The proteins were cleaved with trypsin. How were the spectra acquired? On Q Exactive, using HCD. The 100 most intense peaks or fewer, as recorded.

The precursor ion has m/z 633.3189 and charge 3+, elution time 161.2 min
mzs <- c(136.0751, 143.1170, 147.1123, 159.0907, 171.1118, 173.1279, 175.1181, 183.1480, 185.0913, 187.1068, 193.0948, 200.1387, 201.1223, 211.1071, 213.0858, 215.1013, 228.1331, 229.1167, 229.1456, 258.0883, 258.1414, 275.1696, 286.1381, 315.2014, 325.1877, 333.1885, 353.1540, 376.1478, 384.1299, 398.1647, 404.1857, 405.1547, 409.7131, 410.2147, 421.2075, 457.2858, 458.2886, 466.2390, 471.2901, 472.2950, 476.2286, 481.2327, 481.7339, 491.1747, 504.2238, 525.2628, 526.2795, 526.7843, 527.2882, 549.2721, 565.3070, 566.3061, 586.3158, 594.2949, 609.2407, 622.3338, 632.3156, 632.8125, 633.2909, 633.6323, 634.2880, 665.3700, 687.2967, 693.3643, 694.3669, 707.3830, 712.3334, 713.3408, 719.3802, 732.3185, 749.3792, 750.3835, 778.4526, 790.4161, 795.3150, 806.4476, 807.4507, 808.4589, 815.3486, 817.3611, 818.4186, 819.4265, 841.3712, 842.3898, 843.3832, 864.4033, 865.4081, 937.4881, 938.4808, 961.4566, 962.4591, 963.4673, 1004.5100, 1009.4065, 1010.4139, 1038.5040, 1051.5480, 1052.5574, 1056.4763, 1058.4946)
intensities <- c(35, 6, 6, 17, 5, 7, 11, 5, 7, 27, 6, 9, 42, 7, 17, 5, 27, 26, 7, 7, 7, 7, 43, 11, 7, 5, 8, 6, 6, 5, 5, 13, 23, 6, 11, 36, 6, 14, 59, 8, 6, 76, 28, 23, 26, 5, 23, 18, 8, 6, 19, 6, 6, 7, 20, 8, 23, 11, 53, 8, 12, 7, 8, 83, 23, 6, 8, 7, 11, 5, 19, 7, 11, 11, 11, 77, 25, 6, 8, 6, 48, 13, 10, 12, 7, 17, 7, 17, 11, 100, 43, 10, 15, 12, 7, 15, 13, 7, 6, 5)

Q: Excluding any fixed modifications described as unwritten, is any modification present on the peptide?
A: No, none.

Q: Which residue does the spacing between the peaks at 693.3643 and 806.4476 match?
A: A gap of 113.0833 fits leucine or isoleucine (L/I), residue mass 113.0841.

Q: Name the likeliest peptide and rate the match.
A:
1. SGHALVGALMPDYDPVQK [very strong, 99%]

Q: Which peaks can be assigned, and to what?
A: 136.0751 (Y immonium), 147.1123 (y1), 185.0913 (PD-CO internal), 200.1387 (VQ-CO internal), 213.0858 (PD internal), 228.1331 (VQ internal), 258.1414 (y2-NH3), 275.1696 (y2), 325.1877 (PVQ internal), 353.1540 (b4), 376.1478 (PDY internal), 466.2390 (b5), 471.2901 (y4), 472.2950 (y4+i), 481.2327 (y8(2+)), 481.7339 (y8(2+)+i), 491.1747 (PDYD internal), 565.3070 (b6), 566.3061 (b6+i), 586.3158 (y5), 594.2949 (y10-H2O(2+)), 622.3338 (b7), 665.3700 (a8), 687.2967 (PDYDPV internal), 693.3643 (b8), 694.3669 (b8+i), 749.3792 (y6), 750.3835 (y6+i), 778.4526 (a9), 806.4476 (b9), 807.4507 (b9+i), 808.4589 (b9+2i), 864.4033 (y7), 865.4081 (y7+i), 937.4881 (b10), 961.4566 (y8), 962.4591 (y8+i), 963.4673 (y8+2i)

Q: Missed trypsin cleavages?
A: Count: 0.

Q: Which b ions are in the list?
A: b4, b5, b6, b7, b8, b9 and b10.